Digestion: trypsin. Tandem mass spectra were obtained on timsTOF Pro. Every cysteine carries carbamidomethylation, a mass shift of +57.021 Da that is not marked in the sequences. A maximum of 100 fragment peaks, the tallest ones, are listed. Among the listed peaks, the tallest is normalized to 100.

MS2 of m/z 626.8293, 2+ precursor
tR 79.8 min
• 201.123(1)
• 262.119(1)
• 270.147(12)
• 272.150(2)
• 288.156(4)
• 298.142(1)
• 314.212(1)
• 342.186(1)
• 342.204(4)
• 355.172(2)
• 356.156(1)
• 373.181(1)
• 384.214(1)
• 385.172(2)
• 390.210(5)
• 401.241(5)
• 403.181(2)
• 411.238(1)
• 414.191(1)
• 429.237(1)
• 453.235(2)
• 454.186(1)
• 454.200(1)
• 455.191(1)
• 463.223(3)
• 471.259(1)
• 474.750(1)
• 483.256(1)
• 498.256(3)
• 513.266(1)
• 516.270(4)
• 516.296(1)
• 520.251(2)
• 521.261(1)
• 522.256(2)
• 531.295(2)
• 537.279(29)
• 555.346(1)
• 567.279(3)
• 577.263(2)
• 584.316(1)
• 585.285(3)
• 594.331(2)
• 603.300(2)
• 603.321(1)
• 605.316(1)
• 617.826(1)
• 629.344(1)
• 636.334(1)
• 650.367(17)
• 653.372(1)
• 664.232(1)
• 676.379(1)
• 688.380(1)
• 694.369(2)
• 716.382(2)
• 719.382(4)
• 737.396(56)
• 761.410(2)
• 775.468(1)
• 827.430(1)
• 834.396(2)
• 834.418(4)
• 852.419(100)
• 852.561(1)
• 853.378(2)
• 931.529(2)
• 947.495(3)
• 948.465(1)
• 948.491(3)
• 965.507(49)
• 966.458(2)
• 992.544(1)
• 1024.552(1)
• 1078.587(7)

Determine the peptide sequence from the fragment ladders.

A precursor at m/z 626.8293 with charge 2+ means a neutral mass of 1251.644 Da.

y ions, from the C-terminus, starting at water plus a proton (19.018):
y? 390.210: +371.192 = a gap (residues unknown)
y? 537.279: +147.069 = F
y? 650.367: +113.088 = L/I
y? 737.396: +87.029 = S
y? 852.419: +115.023 = D
y? 965.507: +113.088 = L/I
y? 1078.587: +113.080 = L/I
Taking the last y ion from MH+ leaves 174.06 = possibly S + S

b ions read from the N-terminal end; the starting point is a proton (1.007):
b? 288.156: +287.149 = a gap that could be M + R
b? 401.241: +113.085 = L/I
b? 516.270: +115.029 = D
b? 603.300: +87.030 = S
b? 716.382: +113.082 = L/I

What the steps support is [174.06 Da]LLDSLF[371.192 Da]; they leave the rest open. L stands for leucine or isoleucine, which have the same mass.

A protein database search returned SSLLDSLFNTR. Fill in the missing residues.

Gap 174.06 -> SS (174.064)
Gap 371.192 -> NTR (371.192)
The whole peptide comes to 1251.646 Da, against 1251.644 measured.

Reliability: firm, 99%
Fragment ions: internal SL 201.12, internal FN 262.12, b3-H2O 270.15, b3 288.16, internal LLD 342.20, y3-NH3 373.18, y3 390.21, b4 401.24, internal SLLD 429.24, y8²⁺ 483.26, b5-H2O 498.26, b5 516.27, y4-NH3 520.25, y4 537.28, b6-H2O 585.29, b6 603.30, precursor-H2O²⁺ 617.83, y5 650.37, b7 716.38, y6-H2O 719.38, y6 737.40, y7-H2O 834.42, y7 852.42, y8-H2O 947.50, y8-H2O iso1 948.49, y8 965.51, y9 1078.59